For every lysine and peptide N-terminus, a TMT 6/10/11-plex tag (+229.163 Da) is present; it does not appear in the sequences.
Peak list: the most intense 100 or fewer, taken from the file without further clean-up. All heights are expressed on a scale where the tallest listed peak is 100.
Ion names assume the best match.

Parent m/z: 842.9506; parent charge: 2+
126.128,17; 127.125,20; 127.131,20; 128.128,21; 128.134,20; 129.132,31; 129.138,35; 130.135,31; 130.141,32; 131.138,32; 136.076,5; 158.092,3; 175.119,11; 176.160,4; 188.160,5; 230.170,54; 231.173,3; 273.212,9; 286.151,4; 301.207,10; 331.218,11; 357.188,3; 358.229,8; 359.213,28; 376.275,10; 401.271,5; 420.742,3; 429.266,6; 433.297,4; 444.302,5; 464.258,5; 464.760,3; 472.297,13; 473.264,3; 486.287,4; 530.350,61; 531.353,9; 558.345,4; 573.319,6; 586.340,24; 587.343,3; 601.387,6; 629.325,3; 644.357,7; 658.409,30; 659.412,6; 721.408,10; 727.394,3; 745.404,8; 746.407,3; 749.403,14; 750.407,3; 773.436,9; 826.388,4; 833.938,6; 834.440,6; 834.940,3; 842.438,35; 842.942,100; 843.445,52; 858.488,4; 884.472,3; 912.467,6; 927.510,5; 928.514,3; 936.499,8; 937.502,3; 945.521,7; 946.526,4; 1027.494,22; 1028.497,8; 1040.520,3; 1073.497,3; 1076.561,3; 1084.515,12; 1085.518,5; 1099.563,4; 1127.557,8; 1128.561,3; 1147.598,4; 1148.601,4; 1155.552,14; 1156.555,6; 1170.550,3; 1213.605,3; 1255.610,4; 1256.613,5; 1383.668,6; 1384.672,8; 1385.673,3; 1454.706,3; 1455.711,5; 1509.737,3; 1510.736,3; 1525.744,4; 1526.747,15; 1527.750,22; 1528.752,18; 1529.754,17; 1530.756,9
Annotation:
mz,ion
376.28,y1 +K
433.30,y2 +G
530.35,y3 +P
601.39,y4 +A
658.41,y5 +G
773.44,y6 +D
936.50,y7 +Y
1099.56,y8 +Y
1213.61,y9 +N
359.21,b1 +E
472.30,b2 +L
586.34,b3 +N
749.40,b4 +Y
912.47,b5 +Y
1027.49,b6 +D
1084.52,b7 +G
1155.55,b8 +A
331.22,a1
444.30,a2
558.35,a3
721.41,a4
884.47,a5
1127.56,a8
833.94,precursor-H2O++
136.08,imm(Y)
230.17,cleaved tag
126.13,reporter ion
127.13,reporter ion
127.13,reporter ion
128.13,reporter ion
128.13,reporter ion
129.13,reporter ion
129.14,reporter ion
130.14,reporter ion
130.14,reporter ion
131.14,reporter ion
231.17,cleaved tag M+1
531.35,y3 M+1
587.34,b3 M+1
659.41,y5 M+1
750.41,b4 M+1
834.44,precursor-H2O++ M+1
834.94,precursor-H2O++ M+2
937.50,y7 M+1
1028.50,b6 M+1
1085.52,b7 M+1
1128.56,a8 M+1
1156.56,b8 M+1
Proposed peptides: {"ELNYYDGAPGK": 0.99}
Mods: only the fixed ones
Mass error: -0.4 ppm
Intensity explained: 59%
Backbone bonds with an ion: 10 of 10
Source protein: Gag protein (gag, O96739)
Order not fixed by the main ion series: none
Likely co-fragmented peptide: AGAGSATLSMAYAGAR/2 at m/z 842.44, with y1 175.12, b2 358.23, b3 429.27, b4 486.29, b5 573.32, b6 644.36, b7 745.40, y8 826.39, b8 858.49, b9 945.52, y10 1040.52, b10 1076.56, b11 1147.60, y13 1255.61, y15 1383.67

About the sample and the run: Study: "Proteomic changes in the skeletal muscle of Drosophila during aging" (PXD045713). Sample from Drosophila melanogaster. Recorded for this sample: run type: fraction series; strain: w1118; material: thorax (skeletal muscle), male; mixed conditions: age 1 week and 8 weeks; fraction: 12. Protein cleavage by trypsin. Recorded with HCD fragmentation (instrument: Orbitrap Fusion).